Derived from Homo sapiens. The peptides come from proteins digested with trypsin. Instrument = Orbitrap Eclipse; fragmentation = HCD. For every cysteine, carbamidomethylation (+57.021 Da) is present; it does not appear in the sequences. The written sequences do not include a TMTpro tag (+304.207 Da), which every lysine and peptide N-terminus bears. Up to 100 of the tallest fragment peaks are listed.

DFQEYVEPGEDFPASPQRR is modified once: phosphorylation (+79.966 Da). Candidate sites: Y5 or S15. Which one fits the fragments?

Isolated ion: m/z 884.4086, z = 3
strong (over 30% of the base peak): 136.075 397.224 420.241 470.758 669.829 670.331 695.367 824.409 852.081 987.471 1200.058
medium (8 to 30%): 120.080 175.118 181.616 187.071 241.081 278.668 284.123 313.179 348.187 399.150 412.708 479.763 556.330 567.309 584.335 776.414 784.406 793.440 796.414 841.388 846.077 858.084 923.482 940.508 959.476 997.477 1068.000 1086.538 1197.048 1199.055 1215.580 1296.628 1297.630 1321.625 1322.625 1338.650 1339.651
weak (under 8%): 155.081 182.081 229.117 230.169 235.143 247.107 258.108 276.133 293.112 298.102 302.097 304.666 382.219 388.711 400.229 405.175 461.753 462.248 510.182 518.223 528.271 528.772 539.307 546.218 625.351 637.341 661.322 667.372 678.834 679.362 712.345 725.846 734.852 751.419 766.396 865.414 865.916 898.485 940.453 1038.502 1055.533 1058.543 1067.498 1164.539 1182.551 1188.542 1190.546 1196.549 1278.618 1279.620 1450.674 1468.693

The modification resides on S15; written in full, DFQEYVEPGEDFPAS(ph)PQRR. Placement on S15 fits b5 at 987.471, b6 at 1086.538 and b7 at 1215.580; placement on Y5 does not.

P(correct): 0.99
Assigned peaks: 120.080 Imm-F; 136.075 Imm-Y; 155.081 int(PG); 175.118 y1; 187.071 int(GE); 229.117 int(VE); 258.108 int(QE); 276.133 int(FQ); 278.668 y4++; 284.123 int(EPG); 293.112 int(EY); 302.097 int(GED); 313.179 y5-H3PO4++; 382.219 int(PQR); 397.224 y7-H3PO4++; 399.150 int(PGED); 405.175 int(FQE); 420.241 b1; 470.758 y8-H3PO4++; 528.271 y9-H3PO4++; 528.772 y9-H3PO4++ isotope; 546.218 int(PGEDF); 556.330 y4; 567.309 b2; 625.351 y5-H3PO4; 667.372 a3; 669.829 y12-H3PO4++; 670.331 y12-H3PO4++ isotope; 695.367 b3; 793.440 y7-H3PO4; 796.414 a4; 824.409 b4; 865.414 y15-H3PO4++; 865.916 y15-H3PO4++ isotope; 940.508 y8-H3PO4; 959.476 a5; 987.471 b5; 1055.533 y9-H3PO4; 1058.543 a6; 1067.498 y18-H3PO4++; 1086.538 b6; 1215.580 b7; 1338.650 y12-H3PO4; 1339.651 y12-H3PO4 isotope
Probable co-eluting peptide: DYEEVGVDSVEGEGEEEGEEY [z=3] - 182.081 y1; 712.345 b3; 841.388 b4; 940.453 b5; 997.477 b6